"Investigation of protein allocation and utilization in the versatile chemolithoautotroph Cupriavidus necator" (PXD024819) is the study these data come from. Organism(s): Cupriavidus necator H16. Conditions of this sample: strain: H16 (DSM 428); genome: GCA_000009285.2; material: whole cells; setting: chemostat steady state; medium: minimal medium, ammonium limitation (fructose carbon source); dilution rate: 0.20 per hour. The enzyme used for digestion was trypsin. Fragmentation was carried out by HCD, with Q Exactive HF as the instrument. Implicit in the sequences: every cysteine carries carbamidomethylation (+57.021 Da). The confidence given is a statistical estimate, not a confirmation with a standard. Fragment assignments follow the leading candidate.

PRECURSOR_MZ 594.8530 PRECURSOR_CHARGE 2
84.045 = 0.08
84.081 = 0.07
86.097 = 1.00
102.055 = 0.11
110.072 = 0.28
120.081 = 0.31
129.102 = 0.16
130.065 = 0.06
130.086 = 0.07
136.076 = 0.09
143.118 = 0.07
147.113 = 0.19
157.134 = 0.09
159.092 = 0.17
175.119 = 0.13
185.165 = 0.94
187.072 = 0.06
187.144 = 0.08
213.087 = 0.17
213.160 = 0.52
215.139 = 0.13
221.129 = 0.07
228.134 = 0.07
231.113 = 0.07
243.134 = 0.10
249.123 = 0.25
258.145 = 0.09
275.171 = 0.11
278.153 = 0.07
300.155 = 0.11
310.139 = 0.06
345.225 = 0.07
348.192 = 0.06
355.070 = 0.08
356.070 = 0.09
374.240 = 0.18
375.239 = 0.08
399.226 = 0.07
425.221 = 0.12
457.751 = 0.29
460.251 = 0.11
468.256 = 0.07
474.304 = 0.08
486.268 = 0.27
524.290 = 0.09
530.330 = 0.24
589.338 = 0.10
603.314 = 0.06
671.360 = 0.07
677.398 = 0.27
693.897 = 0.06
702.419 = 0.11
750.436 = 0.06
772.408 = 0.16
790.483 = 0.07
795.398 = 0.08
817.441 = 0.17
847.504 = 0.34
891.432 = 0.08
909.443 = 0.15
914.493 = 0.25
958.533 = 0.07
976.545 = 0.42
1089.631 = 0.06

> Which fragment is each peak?
immonium L/I: 86.097
a2: 185.165
b2: 213.160
y9: 976.545
y8: 847.504
immonium F: 120.081
y6: 677.398
y5: 530.330
y1: 147.113
y3: 374.240
y1-H2O: 129.102
LE-CO internal: 215.139
immonium E: 102.055
LEG internal: 300.155
y2: 275.171
LE internal: 243.134
y2-NH3: 258.145
immonium E-H2O: 84.045
b4: 399.226
y9-H2O: 958.533
y1-NH3: 130.086
y7: 790.483
immonium K-NH3: 84.081
VQ internal: 228.134
y10: 1089.631
EG internal: 187.072

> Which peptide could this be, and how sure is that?
VLEGLFGVVQK - confident, 99%